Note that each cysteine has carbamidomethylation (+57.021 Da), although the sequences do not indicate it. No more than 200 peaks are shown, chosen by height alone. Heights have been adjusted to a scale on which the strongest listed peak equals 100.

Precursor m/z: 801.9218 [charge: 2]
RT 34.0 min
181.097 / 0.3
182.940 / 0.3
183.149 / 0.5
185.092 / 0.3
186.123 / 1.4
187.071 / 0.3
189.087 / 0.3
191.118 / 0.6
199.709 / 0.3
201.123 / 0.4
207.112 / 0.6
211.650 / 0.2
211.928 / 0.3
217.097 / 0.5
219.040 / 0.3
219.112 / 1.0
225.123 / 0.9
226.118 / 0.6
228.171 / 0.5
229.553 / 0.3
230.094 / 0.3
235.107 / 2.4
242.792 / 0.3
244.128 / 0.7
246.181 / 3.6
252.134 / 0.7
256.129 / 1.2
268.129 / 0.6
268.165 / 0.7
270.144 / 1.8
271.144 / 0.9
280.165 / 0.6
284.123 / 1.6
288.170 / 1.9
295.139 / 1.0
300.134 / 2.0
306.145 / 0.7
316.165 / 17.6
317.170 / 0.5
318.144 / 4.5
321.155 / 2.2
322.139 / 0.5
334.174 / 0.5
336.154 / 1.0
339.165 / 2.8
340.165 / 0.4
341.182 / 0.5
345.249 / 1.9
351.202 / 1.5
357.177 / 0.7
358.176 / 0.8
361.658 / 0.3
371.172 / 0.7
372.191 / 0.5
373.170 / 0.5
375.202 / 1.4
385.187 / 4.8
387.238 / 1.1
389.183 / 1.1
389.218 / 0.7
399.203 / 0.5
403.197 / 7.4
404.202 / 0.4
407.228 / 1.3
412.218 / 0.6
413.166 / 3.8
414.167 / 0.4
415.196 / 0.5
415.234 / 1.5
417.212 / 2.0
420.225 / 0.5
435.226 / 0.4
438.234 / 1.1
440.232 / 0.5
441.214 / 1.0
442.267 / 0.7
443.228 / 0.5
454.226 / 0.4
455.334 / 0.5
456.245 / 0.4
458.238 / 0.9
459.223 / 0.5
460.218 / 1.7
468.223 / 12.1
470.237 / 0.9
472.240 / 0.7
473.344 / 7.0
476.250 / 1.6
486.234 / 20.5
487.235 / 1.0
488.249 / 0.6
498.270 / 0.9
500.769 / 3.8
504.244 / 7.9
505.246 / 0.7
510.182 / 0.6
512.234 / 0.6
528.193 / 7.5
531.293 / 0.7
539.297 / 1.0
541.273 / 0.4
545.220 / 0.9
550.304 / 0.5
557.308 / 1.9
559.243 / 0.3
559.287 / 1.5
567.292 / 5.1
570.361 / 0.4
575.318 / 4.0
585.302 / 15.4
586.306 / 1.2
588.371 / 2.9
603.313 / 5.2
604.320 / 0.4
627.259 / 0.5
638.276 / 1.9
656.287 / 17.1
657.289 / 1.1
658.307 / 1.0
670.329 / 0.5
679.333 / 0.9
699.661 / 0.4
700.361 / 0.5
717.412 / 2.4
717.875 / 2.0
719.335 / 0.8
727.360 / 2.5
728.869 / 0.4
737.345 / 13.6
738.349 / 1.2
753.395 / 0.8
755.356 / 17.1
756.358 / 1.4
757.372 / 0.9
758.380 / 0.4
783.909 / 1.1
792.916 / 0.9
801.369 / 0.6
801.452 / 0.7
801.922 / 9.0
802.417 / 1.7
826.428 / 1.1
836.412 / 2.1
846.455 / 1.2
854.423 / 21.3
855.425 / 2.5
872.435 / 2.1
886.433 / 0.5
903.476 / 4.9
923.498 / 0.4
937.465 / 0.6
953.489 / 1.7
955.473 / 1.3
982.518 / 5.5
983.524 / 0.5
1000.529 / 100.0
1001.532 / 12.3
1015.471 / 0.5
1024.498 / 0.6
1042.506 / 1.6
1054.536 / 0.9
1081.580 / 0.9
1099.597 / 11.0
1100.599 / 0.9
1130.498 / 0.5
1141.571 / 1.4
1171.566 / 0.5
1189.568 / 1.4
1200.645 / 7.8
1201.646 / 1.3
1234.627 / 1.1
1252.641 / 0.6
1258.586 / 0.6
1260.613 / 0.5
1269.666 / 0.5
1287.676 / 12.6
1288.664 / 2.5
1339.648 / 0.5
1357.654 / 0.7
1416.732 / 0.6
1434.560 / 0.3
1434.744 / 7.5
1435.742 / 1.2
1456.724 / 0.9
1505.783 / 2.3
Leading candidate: PAFSTVPGEEDKVVK
Chance of being right: 99%
Mods: none; Error: -0.6 ppm; Matched intensity: 69%; Bond coverage: 14 of 14; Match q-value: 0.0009
Peaks accounted for: 246.181 y2, 345.249 y3, 473.344 y4, 588.371 y5, 717.412 y6, 846.455 y7, 903.476 y8, 1000.529 y9, 500.769 y9^2, 1099.597 y10, 550.304 y10^2, 1200.645 y11, 1287.676 y12, 1434.744 y13, 717.875 y13^2, 1505.783 y14, 753.395 y14^2, 316.165 b3, 403.197 b4, 504.244 b5, 603.313 b6, 700.361 b7, 886.433 b9, 1015.471 b10, 1130.498 b11, 1258.586 b12, 1357.654 b13, 679.333 b13^2, 1456.724 b14, 728.869 b14^2, 228.171 y2-H2O, 455.334 y4-H2O, 570.361 y5-H2O, 982.518 y9-H2O, 1081.580 y10-H2O, 1269.666 y12-H2O, 1416.732 y13-H2O, 385.187 b4-H2O, 486.234 b5-H2O, 585.302 b6-H2O, 1339.648 b13-H2O, 670.329 b13-H2O^2, 288.170 a3, 375.202 a4, 476.250 a5, 575.318 a6, 792.916 prec-H2O^2, 801.922 prec^2, 187.071 internal GE, 189.087 internal ST, 191.118 internal AF-CO, 201.123 internal TV, 207.112 internal FS-CO, 217.097 internal FS-H2O, 219.112 internal AF, 235.107 internal FS, 244.128 internal DK, 284.123 internal PGE, 306.145 internal AFS, 318.144 internal FST-H2O, 336.154 internal FST, 373.170 internal EDK, 413.166 internal PGEE, 435.226 internal FSTV, 442.267 internal DKVV, 472.240 internal EDKV, 528.193 internal PGEED, 656.287 internal PGEEDK, 317.170 b3 iso1, 404.202 b4 iso1, 414.167 internal PGEE iso1, 487.235 b5-H2O iso1, 505.246 b5 iso1, 586.306 b6-H2O iso1, 604.320 b6 iso1, 657.289 internal PGEEDK iso1, 802.417 prec^2 iso1, 983.524 y9-H2O iso1, 1001.532 y9 iso1, 1100.599 y10 iso1, 1201.646 y11 iso1, 1435.742 y13 iso1

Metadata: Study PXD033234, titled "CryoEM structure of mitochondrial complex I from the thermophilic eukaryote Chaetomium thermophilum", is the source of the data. Sample species: Thermochaetoides thermophila. Sample conditions: material: purified mitochondrial complex I. The proteins were cleaved with trypsin. Instrument: Orbitrap Fusion Lumos (fragmentation by HCD).